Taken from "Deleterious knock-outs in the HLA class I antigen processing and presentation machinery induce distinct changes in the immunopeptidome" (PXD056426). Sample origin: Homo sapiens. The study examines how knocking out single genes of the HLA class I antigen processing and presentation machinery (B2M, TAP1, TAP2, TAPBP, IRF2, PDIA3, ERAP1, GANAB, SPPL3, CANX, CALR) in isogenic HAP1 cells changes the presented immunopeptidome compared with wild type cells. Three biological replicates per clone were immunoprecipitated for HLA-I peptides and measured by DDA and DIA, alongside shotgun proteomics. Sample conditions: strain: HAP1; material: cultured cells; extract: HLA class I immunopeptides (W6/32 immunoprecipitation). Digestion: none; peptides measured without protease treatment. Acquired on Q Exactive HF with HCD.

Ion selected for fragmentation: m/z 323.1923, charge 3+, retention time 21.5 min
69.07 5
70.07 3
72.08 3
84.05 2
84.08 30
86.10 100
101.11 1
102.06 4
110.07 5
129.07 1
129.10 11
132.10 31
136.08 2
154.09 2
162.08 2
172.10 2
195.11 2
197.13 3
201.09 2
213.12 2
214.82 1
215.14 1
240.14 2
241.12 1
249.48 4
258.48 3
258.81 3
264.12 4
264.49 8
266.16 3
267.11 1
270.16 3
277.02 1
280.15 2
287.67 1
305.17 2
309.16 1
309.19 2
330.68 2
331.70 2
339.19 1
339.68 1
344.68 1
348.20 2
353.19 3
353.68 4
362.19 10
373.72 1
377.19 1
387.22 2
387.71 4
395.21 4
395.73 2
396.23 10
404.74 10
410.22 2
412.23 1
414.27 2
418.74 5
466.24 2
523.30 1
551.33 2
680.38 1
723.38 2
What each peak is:
imm E-H2O: 84.05
imm K-NH3: 84.08
imm L/I: 86.10
a1: 101.11
imm E: 102.06
imm H: 110.07
y1: 132.10
AE internal: 201.09
b2-H2O: 240.14
b2-NH3: 241.12
HK internal: 266.16
EH internal: 267.11
b6-H2O^2+: 353.19
b6-NH3^2+: 353.68
b6^2+: 362.19
b3-H2O: 377.19
b3: 395.21
b7-NH3^2+: 410.22
b7^2+: 418.74
EHKA internal: 466.24
b4: 523.30
b6: 723.38
Top hit: KEHKAEIL - 95%
Mods: none
Chemical formula: C43H74N12O13
Calculated monoisotopic mass: 966.5498 Da
Bond coverage: 4 of 7
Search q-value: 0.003
Protein match: Citron Rho-interacting kinase (CIT, O14578)
Residues: 1094-1101
Protein's organism: Homo sapiens
Residues the ladder does not order: K1-H3, A5-E6